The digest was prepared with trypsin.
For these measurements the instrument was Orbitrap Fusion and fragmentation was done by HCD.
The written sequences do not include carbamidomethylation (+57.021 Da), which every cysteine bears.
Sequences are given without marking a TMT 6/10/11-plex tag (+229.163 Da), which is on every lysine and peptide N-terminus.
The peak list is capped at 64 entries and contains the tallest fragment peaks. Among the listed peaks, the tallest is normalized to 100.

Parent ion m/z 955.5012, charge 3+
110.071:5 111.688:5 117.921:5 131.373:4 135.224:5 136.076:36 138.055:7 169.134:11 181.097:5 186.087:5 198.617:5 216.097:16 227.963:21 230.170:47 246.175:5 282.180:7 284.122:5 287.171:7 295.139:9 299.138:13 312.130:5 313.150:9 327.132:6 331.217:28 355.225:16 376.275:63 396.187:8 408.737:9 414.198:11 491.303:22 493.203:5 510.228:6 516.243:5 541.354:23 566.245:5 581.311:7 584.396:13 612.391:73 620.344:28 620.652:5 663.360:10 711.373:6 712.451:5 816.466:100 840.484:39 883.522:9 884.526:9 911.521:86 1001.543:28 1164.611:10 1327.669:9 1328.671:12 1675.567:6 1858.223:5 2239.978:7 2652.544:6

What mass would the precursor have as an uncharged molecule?
2863.482 Da [(m/z − 1.00728) × 3].

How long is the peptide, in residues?
A total of 23 residues.

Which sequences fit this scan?
TPLAPMAPTNTGGVYYGQPVEDK
Est. probability: 0.99

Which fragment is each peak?
376.275 [y1]; 491.303 [y2]; 620.344 [y3]; 816.466 [y5]; 408.737 [y5^2]; 1001.543 [y7]; 1164.611 [y8]; 1327.669 [y9]; 331.217 [b1]; 541.354 [b3]; 612.391 [b4]; 840.484 [b6]; 911.521 [b7]; 584.396 [a4]; 883.522 [a7]; 186.087 [int. GQ]; 216.097 [int. TN]; 282.180 [int. PLA]; 295.139 [int. PTN-H2O]; 299.138 [int. YY-CO]; 313.150 [int. PTN]; 327.132 [int. YY]; 414.198 [int. PTNT]; 581.311 [int. PLAPMA]; 136.076 [imm Y]; 230.170 [whole tag]; 884.526 [a7 isotope]; 1328.671 [y9 isotope]

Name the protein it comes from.
Tequila, isoform G (teq, Q9VSU2), residues 1642 to 1664.

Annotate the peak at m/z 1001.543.
The ion at m/z 1001.543 is y7, corresponding to the last 7 residues (GQPVEDK), charge 1+.